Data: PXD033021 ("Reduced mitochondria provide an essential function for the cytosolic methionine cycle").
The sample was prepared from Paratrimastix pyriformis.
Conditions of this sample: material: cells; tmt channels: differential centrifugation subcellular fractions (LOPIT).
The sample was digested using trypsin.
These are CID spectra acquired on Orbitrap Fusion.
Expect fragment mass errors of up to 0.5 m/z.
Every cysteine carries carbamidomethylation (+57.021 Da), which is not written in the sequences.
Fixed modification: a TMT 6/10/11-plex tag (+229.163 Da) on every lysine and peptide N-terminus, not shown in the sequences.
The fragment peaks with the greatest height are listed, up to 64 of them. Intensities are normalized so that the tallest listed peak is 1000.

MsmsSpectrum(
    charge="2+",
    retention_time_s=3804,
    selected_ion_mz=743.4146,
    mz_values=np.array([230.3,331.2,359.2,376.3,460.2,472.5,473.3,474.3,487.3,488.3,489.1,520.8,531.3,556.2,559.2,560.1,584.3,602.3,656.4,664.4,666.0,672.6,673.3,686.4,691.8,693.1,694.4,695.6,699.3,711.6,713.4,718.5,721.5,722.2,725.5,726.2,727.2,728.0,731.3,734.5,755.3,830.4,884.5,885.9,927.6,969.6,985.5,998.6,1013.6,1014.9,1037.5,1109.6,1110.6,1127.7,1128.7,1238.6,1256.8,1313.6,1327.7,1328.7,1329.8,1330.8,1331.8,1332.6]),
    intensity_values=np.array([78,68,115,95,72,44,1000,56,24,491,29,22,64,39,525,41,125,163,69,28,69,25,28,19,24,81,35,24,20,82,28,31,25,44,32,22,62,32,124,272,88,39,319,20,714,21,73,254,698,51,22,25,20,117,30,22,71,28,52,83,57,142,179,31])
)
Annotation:
mz,ion
376.3,y1 +K
473.3,y2 +P
602.3,y3 +E
731.3,y4 +E
927.6,y6 +PV
998.6,y7 +A
1127.7,y8 +E
359.2,b1 +E
488.3,b2 +E
559.2,b3 +A
656.4,b4 +P
755.3,b5 +V
884.5,b6 +E
1013.6,b7 +E
584.3,y3-H2O
713.4,y4-H2O
1109.6,y8-H2O
331.2,a1
460.2,a2
531.3,a3
985.5,a7
734.5,parent-H2O++
474.3,y2 iso1
489.1,b2 iso1
560.1,b3 iso1
1128.7,y8 iso1
Top hit: EEAPVEEPK, very high
Chemical formula: C60[13C]8H110N12[15N]2O22 | Mass error: +1.2 ppm | Matched intensity: 77% | Bonds covered: 8 of 8 | Protein match: RNA binding protein (PAPYR_1901, A0ABQ8UYD9) | Residues: 39-47 | Organism: Paratrimastix pyriformis | Specificity: one end was not made by the enzyme | Order not shown by the fragments: none